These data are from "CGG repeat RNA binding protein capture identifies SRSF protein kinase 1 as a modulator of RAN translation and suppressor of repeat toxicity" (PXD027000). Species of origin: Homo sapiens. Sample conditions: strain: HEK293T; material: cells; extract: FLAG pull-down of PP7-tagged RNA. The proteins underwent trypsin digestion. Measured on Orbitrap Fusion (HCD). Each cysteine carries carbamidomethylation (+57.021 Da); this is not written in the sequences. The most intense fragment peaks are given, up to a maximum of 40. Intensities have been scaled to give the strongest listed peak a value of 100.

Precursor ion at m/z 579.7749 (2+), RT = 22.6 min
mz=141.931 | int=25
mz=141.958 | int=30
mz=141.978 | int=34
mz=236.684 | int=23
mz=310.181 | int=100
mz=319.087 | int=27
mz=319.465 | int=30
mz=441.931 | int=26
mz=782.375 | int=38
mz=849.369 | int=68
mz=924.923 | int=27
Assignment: no peptide assigned
Neutral mass: 1157.535 Da